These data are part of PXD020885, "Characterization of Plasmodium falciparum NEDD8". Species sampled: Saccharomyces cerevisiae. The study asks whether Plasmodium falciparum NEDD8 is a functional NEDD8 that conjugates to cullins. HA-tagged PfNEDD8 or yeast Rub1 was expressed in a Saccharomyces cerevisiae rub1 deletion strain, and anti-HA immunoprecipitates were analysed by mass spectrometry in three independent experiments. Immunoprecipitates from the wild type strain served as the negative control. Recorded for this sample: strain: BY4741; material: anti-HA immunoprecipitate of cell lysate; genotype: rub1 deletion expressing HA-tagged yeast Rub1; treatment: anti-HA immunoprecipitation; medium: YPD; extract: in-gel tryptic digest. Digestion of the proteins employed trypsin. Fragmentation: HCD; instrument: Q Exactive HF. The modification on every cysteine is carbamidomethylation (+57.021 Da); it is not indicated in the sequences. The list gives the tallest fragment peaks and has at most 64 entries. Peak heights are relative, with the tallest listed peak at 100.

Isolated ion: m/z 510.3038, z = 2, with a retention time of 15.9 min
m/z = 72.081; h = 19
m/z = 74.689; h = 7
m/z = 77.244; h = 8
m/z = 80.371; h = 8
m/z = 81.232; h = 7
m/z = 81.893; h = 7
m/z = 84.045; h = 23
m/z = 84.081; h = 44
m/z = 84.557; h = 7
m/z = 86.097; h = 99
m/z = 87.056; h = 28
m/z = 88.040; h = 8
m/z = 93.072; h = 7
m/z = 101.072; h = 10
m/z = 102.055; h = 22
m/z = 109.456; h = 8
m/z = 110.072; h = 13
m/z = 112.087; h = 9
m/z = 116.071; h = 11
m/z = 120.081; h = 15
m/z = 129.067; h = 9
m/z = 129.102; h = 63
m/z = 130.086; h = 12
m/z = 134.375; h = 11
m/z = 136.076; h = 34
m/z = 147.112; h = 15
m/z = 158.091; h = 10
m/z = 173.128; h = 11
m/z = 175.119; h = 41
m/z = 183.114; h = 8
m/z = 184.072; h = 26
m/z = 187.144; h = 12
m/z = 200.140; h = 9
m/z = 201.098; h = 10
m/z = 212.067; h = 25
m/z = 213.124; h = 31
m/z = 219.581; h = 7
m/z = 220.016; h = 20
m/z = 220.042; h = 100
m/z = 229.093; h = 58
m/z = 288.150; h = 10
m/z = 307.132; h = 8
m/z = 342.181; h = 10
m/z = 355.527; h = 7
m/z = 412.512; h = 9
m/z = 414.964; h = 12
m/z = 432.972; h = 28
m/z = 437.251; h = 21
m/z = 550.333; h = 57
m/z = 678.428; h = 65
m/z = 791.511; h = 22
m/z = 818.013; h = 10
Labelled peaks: {"imm(V)": 72.081, "imm(K-NH3)": 84.081, "imm(L/I)": 86.097, "a1": 87.056, "imm(R-NH3)": 112.087, "imm(Y)": 136.076, "y1-NH3": 158.091, "y1": 175.119, "a2": 201.098, "b2-NH3": 212.067, "b2": 229.093, "b3": 342.181, "y3": 437.251, "y4": 550.333, "y5": 678.428, "y6": 791.511}
Peptide call: NNIKLYVR
Match confidence: 99%
Modified residues: none
Molecular formula: C46H78N14O12
Theoretical neutral mass: 1018.5924 Da
Error: +0.7 ppm
Share of listed intensity explained: 49%
Backbone bonds with an ion: 5 of 7
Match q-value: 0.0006
Measured neutral mass: 1018.593 Da
Residues the ladder does not order: Y6-V7